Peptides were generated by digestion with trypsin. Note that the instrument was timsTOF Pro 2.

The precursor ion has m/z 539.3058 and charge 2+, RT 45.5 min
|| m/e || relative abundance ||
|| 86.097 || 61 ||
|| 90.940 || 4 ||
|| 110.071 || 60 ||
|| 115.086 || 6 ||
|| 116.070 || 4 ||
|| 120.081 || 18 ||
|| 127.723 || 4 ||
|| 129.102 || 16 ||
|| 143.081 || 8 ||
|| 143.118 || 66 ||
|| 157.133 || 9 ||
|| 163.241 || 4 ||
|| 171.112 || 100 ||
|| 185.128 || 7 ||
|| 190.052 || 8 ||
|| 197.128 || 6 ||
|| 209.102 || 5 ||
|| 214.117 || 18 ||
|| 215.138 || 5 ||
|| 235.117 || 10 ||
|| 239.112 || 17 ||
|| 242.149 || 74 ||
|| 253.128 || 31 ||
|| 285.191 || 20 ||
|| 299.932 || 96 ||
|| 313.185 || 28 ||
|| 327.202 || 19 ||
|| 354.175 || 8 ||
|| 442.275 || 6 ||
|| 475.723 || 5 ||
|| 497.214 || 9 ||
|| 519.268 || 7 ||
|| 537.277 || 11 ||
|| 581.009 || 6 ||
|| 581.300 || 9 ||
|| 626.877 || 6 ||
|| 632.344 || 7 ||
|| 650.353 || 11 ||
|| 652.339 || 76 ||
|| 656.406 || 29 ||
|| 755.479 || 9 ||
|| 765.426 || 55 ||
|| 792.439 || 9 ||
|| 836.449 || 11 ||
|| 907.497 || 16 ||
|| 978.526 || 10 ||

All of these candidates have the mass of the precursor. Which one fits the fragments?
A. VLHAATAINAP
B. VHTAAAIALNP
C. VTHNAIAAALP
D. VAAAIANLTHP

Candidate D: VAAAIANLTHP. b and y ions matched to peaks: 2 for A, 2 for B, 2 for C and 11 for D.

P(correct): 0.99
Ion assignments: 86.10 [Imm-L/I]; 110.07 [Imm-H]; 115.09 [int(AA-CO)]; 116.07 [y1]; 143.08 [int(AA)]; 143.12 [a2]; 157.13 [int(AI-CO)]; 171.11 [b2]; 185.13 [int(AI)]; 197.13 [int(LT-H2O)]; 214.12 [int(AAA)]; 215.14 [int(LT)]; 235.12 [y2-H2O]; 239.11 [int(TH)]; 242.15 [b3]; 253.13 [y2]; 285.19 [a4]; 313.19 [b4]; 327.20 [int(AAAI)]; 354.18 [y3]; 581.30 [y5]; 652.34 [y6]; 765.43 [y7]; 907.50 [y9]; 978.53 [y10]